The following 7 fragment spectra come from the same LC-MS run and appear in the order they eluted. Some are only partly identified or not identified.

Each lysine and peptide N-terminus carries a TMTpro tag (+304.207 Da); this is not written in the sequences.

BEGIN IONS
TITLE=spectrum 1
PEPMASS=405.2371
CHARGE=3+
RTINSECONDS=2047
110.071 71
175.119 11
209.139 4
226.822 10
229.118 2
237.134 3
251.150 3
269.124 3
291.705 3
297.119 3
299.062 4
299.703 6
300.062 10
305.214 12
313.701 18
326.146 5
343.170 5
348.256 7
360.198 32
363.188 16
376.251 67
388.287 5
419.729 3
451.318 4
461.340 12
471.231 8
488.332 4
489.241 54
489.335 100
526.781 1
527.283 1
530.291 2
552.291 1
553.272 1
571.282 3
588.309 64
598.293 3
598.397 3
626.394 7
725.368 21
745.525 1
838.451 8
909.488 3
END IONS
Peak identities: 175.119 is y1, 360.198 is y3, 489.241 is y4, 588.309 is y5, 725.368 is y6, 363.188 is y6^2, 838.451 is y7, 419.729 is y7^2, 376.251 is b1, 489.335 is b2, 626.394 is b3, 313.701 is b3^2, 343.170 is y3-NH3, 471.231 is y4-H2O, 571.282 is y5-NH3, 348.256 is a1, 461.340 is a2, 598.397 is a3, 209.139 is int. HV-CO, 229.118 is int. VE, 237.134 is int. HV, 251.150 is int. LH, 110.071 is imm(H), 305.214 is intact tag
Call: ALHVEGQR (99%)
Matched intensity: 89%

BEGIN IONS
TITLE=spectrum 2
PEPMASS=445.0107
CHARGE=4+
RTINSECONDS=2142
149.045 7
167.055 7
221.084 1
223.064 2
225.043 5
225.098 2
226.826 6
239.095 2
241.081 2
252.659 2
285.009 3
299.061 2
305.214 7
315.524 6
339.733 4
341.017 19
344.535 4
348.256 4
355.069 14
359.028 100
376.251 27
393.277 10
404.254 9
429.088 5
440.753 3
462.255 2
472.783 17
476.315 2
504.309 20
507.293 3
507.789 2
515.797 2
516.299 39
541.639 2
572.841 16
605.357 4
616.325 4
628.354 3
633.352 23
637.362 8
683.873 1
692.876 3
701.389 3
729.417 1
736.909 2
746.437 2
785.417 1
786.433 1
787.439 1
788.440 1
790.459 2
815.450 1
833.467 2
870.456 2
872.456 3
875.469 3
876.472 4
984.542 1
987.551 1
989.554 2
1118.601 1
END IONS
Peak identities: 339.733 is y3^2, 226.826 is y3^3, 404.254 is y4^2, 472.783 is y5^2, 315.524 is y5^3, 516.299 is y6^2, 344.535 is y6^3, 572.841 is y7^2, 637.362 is y8^2, 701.389 is y9^2, 376.251 is b1, 504.309 is b2, 633.352 is b3, 746.437 is b4, 833.467 is b5, 507.293 is y6-H2O^2, 507.789 is y6-NH3^2, 628.354 is y8-H2O^2, 692.876 is y9-NH3^2, 616.325 is b3-NH3, 815.450 is b5-H2O, 348.256 is a1, 476.315 is a2, 605.357 is a3, 440.753 is parent-NH3^4, 225.098 is int. SH, 305.214 is intact tag
Call: AQELSHEAKR (99%)
Matched intensity: 51%

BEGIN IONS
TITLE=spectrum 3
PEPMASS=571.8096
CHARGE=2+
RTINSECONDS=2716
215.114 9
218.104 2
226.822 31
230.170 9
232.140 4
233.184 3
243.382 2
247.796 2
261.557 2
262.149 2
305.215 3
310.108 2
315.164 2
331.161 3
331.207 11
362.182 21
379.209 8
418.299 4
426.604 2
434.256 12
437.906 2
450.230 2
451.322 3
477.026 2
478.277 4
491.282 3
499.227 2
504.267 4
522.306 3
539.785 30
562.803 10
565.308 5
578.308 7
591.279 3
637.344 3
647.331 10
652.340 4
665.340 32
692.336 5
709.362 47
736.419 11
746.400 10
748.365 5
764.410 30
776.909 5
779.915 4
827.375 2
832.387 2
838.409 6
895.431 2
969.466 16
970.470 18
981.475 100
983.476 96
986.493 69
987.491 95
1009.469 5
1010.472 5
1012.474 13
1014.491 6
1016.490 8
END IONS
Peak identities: 232.140 is y2, 379.209 is y3, 478.277 is y4, 565.308 is y5, 652.340 is y6, 709.362 is y7, 434.256 is b1, 491.282 is b2, 578.308 is b3, 665.340 is b4, 764.410 is b5, 215.114 is y2-NH3, 362.182 is y3-NH3, 692.336 is y7-NH3, 647.331 is b4-H2O, 746.400 is b5-H2O, 637.344 is a4, 736.419 is a5, 562.803 is parent-H2O^2, 331.161 is int. GSSV, 305.215 is intact tag
Call: EGSSVFGR (99%)
Matched intensity: 29%

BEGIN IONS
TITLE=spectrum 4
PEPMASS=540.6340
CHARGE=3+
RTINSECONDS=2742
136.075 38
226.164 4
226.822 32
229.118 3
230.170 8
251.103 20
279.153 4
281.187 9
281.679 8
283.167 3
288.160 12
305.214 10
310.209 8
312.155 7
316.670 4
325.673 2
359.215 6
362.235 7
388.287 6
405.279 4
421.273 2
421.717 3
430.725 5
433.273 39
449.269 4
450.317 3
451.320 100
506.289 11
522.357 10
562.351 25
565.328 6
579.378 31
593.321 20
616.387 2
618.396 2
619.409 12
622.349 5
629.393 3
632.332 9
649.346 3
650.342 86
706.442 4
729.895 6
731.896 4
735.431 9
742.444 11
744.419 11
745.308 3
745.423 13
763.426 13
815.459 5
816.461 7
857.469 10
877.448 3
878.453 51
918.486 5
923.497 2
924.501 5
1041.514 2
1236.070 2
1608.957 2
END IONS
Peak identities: 451.320 is y1, 226.164 is y1^2, 579.378 is y2, 742.444 is y3, 857.469 is y4, 362.235 is b1, 449.269 is b2, 506.289 is b3, 593.321 is b4, 650.342 is b5, 763.426 is b6, 878.453 is b7, 1041.514 is b8, 562.351 is y2-NH3, 281.679 is y2-NH3^2, 632.332 is b5-H2O, 745.423 is b6-H2O, 421.273 is a2, 565.328 is a4, 622.349 is a5, 735.431 is a6, 229.118 is int. ID, 136.075 is imm(Y), 305.214 is intact tag
Call: GSGSGIDYQK (99%)
Matched intensity: 64%
Probably co-isolated: QPVDAPSPAK (3+, m/z 539.99): 522.357 is y2, 619.409 is y3, 629.393 is b3, 706.442 is y4, 744.419 is b4, 815.459 is b5

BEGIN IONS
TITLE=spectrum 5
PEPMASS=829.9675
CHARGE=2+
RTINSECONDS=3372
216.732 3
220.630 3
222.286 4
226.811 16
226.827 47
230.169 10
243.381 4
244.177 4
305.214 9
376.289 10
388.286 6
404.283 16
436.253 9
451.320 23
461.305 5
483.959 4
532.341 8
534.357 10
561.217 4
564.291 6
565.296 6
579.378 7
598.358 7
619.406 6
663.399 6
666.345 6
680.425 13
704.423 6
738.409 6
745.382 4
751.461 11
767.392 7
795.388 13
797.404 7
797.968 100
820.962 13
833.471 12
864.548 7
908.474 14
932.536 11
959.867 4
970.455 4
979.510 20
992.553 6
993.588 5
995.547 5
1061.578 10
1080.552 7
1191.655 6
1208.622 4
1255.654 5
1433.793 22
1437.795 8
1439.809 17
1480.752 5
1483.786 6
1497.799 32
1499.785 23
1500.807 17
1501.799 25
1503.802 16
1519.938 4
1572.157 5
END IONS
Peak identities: 451.320 is y1, 579.378 is y2, 680.425 is y3, 751.461 is y4, 864.548 is y5, 993.588 is y6, 436.253 is b1, 565.296 is b2, 666.345 is b3, 795.388 is b4, 908.474 is b5, 979.510 is b6, 1080.552 is b7, 1208.622 is b8, 663.399 is y3-NH3, 767.392 is a4, 820.962 is parent-H2O^2, 305.214 is intact tag
Call: METELATQK (99%)
Matched intensity: 25%

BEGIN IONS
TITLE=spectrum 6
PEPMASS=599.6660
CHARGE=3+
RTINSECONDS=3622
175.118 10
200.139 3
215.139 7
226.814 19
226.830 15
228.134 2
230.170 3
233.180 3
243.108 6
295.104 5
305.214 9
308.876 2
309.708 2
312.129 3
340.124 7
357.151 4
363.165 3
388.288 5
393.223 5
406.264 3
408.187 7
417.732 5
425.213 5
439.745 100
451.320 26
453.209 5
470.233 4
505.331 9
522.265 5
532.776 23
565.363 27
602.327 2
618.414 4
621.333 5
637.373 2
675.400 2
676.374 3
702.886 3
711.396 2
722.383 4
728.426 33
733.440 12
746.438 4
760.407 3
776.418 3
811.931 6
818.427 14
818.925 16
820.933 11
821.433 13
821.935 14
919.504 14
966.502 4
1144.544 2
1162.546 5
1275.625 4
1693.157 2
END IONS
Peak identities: 175.118 is y1, 393.223 is y3, 522.265 is y4, 621.333 is y5, 439.745 is y7^2, 532.776 is y9^2, 406.264 is b1, 505.331 is b2, 618.414 is b3, 733.440 is b4, 919.504 is b6, 702.886 is b10^2, 776.418 is b11^2, 811.931 is b12^2, 760.407 is y6-NH3, 1162.546 is y10-NH3, 1275.625 is y11-NH3, 305.214 is intact tag
Call: TVLDADTRVEFAR (99%)
Matched intensity: 43%

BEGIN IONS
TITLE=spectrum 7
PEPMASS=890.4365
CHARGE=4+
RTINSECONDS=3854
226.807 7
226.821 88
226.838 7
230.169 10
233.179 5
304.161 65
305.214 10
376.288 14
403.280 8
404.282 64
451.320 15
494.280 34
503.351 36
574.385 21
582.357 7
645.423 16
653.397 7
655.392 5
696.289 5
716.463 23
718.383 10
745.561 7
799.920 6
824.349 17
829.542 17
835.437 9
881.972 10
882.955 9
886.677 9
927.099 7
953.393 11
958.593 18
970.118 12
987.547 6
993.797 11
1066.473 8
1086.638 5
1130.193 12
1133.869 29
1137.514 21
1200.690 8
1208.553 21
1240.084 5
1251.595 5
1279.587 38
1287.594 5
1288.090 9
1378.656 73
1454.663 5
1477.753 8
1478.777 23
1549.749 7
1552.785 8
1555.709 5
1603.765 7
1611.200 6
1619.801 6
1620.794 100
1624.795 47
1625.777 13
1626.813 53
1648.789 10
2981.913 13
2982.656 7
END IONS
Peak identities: 451.320 is y1, 582.357 is y2, 653.397 is y3, 987.547 is b6, 494.280 is b6^2, 305.214 is intact tag
Call: NRPSLDIYGNYAMNGRDEEYNEAMK (30%) or NRPSLDLYGNYAMNGRDEEYNEAMK (30%) or another sequence or form (40%)

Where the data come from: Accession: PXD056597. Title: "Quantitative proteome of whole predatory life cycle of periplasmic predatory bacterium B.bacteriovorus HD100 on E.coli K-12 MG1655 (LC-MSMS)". The analysed material came from Bdellovibrio bacteriovorus HD100. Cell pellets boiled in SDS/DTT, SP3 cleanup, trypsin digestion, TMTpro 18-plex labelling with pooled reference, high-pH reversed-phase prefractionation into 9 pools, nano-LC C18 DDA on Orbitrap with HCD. Recorded for this sample: strain: HD100 and K-12 MG1655; material: cell pellet; genotype: wild type; medium: Ca/HEPES buffer. Protease: trypsin. The spectra were recorded on Orbitrap Fusion Lumos.